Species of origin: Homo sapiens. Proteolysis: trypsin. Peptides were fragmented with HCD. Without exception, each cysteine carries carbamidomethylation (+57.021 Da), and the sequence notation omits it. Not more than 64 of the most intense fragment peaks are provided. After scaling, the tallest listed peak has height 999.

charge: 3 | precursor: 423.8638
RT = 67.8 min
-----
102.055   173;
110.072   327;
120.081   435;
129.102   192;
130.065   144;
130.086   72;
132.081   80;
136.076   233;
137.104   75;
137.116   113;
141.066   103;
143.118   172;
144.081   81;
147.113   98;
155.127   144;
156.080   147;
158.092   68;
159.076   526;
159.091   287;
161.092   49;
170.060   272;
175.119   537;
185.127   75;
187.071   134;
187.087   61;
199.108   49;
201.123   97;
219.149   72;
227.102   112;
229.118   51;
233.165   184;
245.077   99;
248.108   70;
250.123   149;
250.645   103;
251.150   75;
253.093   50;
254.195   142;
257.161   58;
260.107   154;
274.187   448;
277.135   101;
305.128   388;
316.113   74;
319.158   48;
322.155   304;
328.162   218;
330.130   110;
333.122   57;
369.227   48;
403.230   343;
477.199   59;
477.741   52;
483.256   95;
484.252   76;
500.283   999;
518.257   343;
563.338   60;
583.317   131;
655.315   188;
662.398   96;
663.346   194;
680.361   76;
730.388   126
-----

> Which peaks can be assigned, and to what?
{"102.055": "imm. E", "110.072": "imm. H", "158.092": "y1-NH3", "159.076": "a2", "175.119": "y1", "187.071": "b2", "316.113": "b3", "319.158": "y5-H2O++", "328.162": "y5++", "403.230": "y3", "477.741": "y8++", "518.257": "y4", "655.315": "y5"}

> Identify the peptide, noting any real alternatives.
* DAEDALHN[Deamidated]LDR (confident)